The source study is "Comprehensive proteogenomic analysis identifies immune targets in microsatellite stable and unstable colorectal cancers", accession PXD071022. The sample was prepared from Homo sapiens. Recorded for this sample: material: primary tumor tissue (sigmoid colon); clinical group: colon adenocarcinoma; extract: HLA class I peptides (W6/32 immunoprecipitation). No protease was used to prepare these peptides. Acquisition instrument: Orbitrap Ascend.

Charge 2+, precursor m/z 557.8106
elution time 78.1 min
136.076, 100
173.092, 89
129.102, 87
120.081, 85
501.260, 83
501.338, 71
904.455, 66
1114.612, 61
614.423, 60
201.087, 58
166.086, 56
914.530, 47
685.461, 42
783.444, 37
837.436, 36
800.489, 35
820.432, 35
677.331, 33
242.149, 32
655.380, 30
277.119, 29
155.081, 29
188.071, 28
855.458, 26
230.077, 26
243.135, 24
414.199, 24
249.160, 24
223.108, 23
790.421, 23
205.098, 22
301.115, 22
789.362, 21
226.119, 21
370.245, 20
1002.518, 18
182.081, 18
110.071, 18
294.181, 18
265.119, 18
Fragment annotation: a2 at 173.09, b2 at 201.09, y2-H2O at 242.15, y2-NH3 at 243.14, internal-NDA at 301.12, internal-KLQ at 370.25, internal-NDAI at 414.20, y4 at 501.34, y5 at 614.42, y6 at 685.46, y7 at 800.49, b8 at 855.46, y8 at 914.53, p at 1114.61
Plausible peptides:
1. AENDAIKLQL	very high, 99%
Modifications: none
Theoretical neutral mass: 1113.6030 Da
Error: +3.3 ppm
Intensity explained: 38%
Cleavages seen: 6 of 9
Residues the ladder does not order: A1-E2, K7-L8, Q9-L10